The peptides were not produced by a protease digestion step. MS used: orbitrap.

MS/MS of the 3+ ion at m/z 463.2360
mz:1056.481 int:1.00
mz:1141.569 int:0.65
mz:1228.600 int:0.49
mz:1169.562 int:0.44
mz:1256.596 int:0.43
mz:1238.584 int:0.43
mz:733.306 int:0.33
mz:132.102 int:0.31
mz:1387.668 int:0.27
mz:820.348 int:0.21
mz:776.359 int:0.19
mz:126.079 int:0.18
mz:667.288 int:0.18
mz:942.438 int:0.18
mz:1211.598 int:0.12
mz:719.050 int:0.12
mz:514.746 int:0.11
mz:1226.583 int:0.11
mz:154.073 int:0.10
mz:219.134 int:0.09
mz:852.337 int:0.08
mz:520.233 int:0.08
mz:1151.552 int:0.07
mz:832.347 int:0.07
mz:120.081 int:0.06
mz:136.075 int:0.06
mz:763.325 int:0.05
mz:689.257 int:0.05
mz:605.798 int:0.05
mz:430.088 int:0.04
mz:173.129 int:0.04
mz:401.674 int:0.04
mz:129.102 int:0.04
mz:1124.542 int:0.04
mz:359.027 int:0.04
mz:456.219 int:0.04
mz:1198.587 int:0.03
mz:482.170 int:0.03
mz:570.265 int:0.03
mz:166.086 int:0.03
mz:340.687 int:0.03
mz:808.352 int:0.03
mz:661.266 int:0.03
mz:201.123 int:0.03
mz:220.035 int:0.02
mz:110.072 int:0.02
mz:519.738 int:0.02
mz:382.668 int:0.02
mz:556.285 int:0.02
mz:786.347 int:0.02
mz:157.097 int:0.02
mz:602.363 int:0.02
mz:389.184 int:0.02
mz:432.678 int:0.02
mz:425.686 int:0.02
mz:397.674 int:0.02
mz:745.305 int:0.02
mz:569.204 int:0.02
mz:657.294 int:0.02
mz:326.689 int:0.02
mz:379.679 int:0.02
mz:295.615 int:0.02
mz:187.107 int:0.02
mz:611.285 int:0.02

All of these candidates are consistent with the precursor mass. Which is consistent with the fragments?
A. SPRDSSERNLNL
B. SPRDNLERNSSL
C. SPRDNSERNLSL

Pick C, SPRDNSERNLSL. In terms of matched b and y ions, the counts are 3 for A, 6 for B and 10 for C.

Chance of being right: 99%
Annotation: b9 (1056.481) | a10 (1141.569) | a11 (1228.600) | b10 (1169.562) | b11 (1256.596) | b11-H2O (1238.584) | y1 (132.102) | b8 (942.438) | y2 (219.134) | b9-NH3++ (520.233) | b10-H2O (1151.552) | b4 (456.219) | b5 (570.265) | y2-H2O (201.123) | b9-H2O++ (519.738) | a2 (157.097) | y5 (602.363) | b6 (657.294)